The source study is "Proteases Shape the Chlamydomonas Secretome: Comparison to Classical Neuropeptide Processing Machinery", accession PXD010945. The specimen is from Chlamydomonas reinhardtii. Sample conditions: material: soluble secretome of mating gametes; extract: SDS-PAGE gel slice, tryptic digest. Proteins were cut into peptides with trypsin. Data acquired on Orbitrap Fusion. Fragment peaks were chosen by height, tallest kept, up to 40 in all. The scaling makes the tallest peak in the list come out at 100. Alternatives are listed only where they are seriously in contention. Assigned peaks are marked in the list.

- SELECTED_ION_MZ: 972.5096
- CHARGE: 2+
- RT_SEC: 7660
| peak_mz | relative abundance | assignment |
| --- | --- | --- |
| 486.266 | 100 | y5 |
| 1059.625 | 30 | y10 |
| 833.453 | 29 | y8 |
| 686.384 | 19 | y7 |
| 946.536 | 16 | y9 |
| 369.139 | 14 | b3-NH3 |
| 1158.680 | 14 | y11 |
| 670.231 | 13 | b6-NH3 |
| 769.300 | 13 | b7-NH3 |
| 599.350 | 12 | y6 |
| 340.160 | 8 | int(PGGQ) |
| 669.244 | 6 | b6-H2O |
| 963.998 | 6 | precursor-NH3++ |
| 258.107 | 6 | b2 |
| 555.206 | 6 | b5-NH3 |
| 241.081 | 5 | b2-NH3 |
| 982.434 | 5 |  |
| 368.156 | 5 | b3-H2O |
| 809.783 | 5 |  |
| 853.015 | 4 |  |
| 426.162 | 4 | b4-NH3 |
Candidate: QEQGEDVVLLFSLPGGQK - 90%
Precursor error: +2.4 ppm; Share of listed intensity explained: 96%; Neutral mass: 1943.005 Da